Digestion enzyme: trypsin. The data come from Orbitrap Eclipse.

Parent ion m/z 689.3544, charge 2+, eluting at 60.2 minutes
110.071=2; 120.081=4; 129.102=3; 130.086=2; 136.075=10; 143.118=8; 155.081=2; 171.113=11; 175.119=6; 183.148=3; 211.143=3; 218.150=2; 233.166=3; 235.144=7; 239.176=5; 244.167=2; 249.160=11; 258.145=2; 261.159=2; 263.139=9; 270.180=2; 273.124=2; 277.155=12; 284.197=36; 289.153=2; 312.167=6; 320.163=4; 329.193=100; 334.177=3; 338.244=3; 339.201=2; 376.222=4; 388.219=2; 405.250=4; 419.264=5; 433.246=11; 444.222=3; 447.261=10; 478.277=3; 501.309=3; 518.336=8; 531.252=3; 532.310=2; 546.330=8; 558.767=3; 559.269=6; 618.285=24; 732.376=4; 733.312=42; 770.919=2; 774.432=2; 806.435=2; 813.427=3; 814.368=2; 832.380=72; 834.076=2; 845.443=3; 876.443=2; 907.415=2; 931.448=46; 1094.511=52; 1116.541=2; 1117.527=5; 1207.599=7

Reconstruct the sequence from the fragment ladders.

The precursor at m/z 689.3544, charge 2+, has a neutral mass of 1376.694 Da.

Start at 19.018 (water plus a proton) and follow the y series from the C-terminus:
y1 175.119: +156.101 = R
y3 329.193: +154.074 = a gap (could be G + P, in either order)
y4 444.222: +115.029 = D
y5 531.252: +87.030 = S
y6 618.285: +87.033 = S
y7 733.312: +115.027 = D
y8 832.380: +99.068 = V
y9 931.448: +99.068 = V
y10 1094.511: +163.063 = Y
y11 1207.599: +113.088 = L/I
Last y ion to MH+: 170.10 = a gap (could be A + V, or G + L/I, in either order)

Series: b; read from: N-terminus; start: a proton (1.007):
b2 171.113: +170.106 = a gap (could be A + V, or G + L/I, in either order)
b3 284.197: +113.084 = L/I
b4 447.261: +163.064 = Y
b5 546.330: +99.069 = V

Sequence with mass gaps: <gap 170.106>LYVVDSSD<gap 154.074>R. Leu and Ile weigh the same, so both are written L.

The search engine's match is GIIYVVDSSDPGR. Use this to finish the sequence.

GI accounts for the 170.106 gap (calc. 170.106).
PG accounts for the 154.074 gap (calc. 154.074).
Peptide mass: 1376.694 Da (calculated).

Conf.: 99%
Annotated peaks: 329.193 -> y(3) | 832.380 -> y(8) | 1094.511 -> y(10) | 931.448 -> y(9) | 733.312 -> y(7) | 284.197 -> b(3) | 618.285 -> y(6) | 277.155 -> internal IY | 249.160 -> internal IY-CO | 171.113 -> b(2) | 136.075 -> immonium Y | 447.261 -> b(4) | 263.139 -> internal YV | 546.330 -> b(5) | 143.118 -> a(2) | 518.336 -> a(5) | 235.144 -> internal YV-CO | 1207.599 -> y(11) | 312.167 -> y(3)-NH3 | 175.119 -> y(1) | 419.264 -> a(4) | 376.222 -> internal IYV | 444.222 -> y(4) | 531.252 -> y(5) | 814.368 -> y(8)-H2O | 155.081 -> internal PG